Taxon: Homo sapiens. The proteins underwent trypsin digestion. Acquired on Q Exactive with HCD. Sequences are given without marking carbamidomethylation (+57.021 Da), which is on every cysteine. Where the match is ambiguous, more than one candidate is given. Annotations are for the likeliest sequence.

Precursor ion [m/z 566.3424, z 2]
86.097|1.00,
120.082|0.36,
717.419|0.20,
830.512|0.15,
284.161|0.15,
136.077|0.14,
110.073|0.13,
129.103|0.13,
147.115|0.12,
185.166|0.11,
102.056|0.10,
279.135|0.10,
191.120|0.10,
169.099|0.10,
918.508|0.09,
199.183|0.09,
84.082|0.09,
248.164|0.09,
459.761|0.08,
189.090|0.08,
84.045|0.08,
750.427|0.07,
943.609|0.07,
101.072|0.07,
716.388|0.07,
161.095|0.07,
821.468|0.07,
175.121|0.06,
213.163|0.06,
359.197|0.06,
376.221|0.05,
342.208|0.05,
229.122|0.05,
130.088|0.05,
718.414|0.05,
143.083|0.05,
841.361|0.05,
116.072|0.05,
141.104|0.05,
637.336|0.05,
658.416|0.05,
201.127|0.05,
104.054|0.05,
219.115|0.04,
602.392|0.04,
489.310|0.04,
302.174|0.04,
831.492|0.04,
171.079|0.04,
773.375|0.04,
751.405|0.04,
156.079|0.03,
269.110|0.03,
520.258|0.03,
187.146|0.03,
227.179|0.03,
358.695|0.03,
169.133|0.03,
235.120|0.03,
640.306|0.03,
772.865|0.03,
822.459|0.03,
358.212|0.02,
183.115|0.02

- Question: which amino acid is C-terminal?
  Residue: lysine (K).

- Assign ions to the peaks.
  {"147.115": "y1+ +K", "248.164": "y2+ +T", "376.221": "y3+ +Q", "489.310": "y4+ +I", "602.392": "y5+ +L", "717.419": "y6+ +D", "830.512": "y7+ +L", "943.609": "y8+ +L", "189.090": "b2+ +ST", "302.174": "b3+ +L", "129.103": "y1-H2O+", "130.088": "y1-NH3+", "358.212": "y3-H2O+", "359.197": "y3-NH3+", "171.079": "b2-H2O+", "284.161": "b3-H2O+", "161.095": "a2+", "199.183": "internal LL-CO", "201.127": "internal LD-CO", "227.179": "internal LL", "229.122": "internal LD", "342.208": "internal LLD", "84.045": "imm(Q-NH3)", "84.082": "imm(K-NH3)", "86.097": "imm(L/I)", "101.072": "imm(Q)"}

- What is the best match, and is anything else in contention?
  STLLDLIQTK (99%)